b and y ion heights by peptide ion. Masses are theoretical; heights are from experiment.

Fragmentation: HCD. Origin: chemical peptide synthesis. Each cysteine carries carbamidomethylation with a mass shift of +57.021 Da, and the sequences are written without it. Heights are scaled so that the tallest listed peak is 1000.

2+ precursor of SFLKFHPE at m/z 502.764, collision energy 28
245.113 / 1000 (y(2))
770.420 / 500 (y(6))
760.414 / 410 (b(6))
657.336 / 370 (y(5))
235.108 / 340 (b(2))
385.713 / 190 (y(6)++)
529.241 / 170 (y(4))
459.248 / 120 (y(7)++)
382.172 / 90 (y(3))
623.355 / 90 (b(5))
348.192 / 50 (b(3))
329.171 / 20 (y(5)++)
380.711 / 20 (b(6)++)
476.287 / 20 (b(4))
148.060 / 10 (y(1))

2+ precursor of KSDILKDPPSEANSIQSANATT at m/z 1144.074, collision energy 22
800.451 / 1000 (b(7))
1084.545 / 570 (b(21)++)
1034.021 / 500 (b(20)++)
998.503 / 200 (b(19)++)
941.481 / 190 (b(18)++)
685.424 / 170 (b(6))
1487.697 / 140 (y(15))
692.321 / 100 (y(7))
557.329 / 80 (b(5))
331.161 / 70 (b(3))
1080.027 / 70 (y(21)++)
564.262 / 60 (y(6))
905.963 / 60 (b(17)++)
862.447 / 50 (b(16)++)
1210.631 / 50 (b(11))
978.997 / 40 (y(19)++)
444.245 / 30 (b(4))
897.504 / 30 (b(8))
1036.511 / 30 (y(20)++)
1077.517 / 30 (y(11))
406.193 / 20 (y(4))
1081.589 / 20 (b(10))
805.405 / 10 (y(8))
1006.480 / 10 (y(10))

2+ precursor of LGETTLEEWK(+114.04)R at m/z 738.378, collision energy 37
861.421 / 1000 (y(5))
974.505 / 770 (y(6))
1075.553 / 660 (y(7))
732.379 / 560 (y(4))
603.336 / 400 (y(3))
1176.601 / 390 (y(8))
175.119 / 350 (y(1))
171.113 / 340 (b(2))
1362.665 / 170 (y(10))
300.155 / 160 (b(3))
417.257 / 160 (y(2))
1305.643 / 70 (y(9))
401.203 / 30 (b(4))

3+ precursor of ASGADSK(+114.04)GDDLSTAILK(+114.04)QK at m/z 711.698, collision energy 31
630.393 / 1000 (y(4))
743.477 / 800 (y(5))
517.309 / 720 (y(3))
814.515 / 580 (y(6))
915.562 / 450 (y(7))
1002.594 / 420 (y(8))
1018.407 / 240 (b(10))
159.076 / 210 (b(2))
275.171 / 160 (y(2))
402.162 / 140 (b(5))
566.249 / 140 (b(11)++)
1131.491 / 140 (b(11))
216.098 / 120 (b(3))
287.135 / 120 (b(4))
509.707 / 120 (b(10)++)
147.113 / 110 (y(1))
731.332 / 110 (b(7))
988.008 / 100 (y(17)++)
695.808 / 70 (b(14)++)
923.979 / 70 (y(15)++)
458.285 / 60 (y(7)++)
660.289 / 60 (b(13)++)
903.380 / 60 (b(9))
1218.523 / 60 (b(12))
372.242 / 50 (y(5)++)
609.765 / 50 (b(12)++)
866.465 / 50 (y(14)++)
315.700 / 40 (y(4)++)
407.761 / 40 (y(6)++)
489.194 / 40 (b(6))
788.353 / 40 (b(8))
822.949 / 40 (y(13)++)
1115.678 / 40 (y(9))
1390.608 / 40 (b(14))
1402.754 / 40 (y(12))
501.801 / 30 (y(8)++)
959.497 / 30 (y(16)++)
1031.524 / 30 (y(18)++)

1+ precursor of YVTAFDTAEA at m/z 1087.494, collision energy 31
263.139 / 1000 (b(2))
364.187 / 850 (b(3))
697.319 / 220 (b(6))
582.292 / 210 (b(5))
506.209 / 160 (y(5))
798.367 / 160 (b(7))
653.278 / 100 (y(6))
869.404 / 70 (b(8))
219.098 / 60 (y(2))
290.135 / 50 (y(3))

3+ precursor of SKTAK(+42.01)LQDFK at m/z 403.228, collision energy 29
294.181 / 1000 (y(2))
558.325 / 640 (b(5))
650.351 / 580 (y(5))
147.113 / 450 (y(1))
537.267 / 430 (y(4))
216.134 / 390 (b(2))
409.208 / 350 (y(3))
279.666 / 300 (b(5)++)
388.219 / 200 (b(4))
317.182 / 110 (b(3))
671.409 / 100 (b(6))
820.456 / 60 (y(6))
410.732 / 40 (y(6)++)
560.822 / 40 (y(9)++)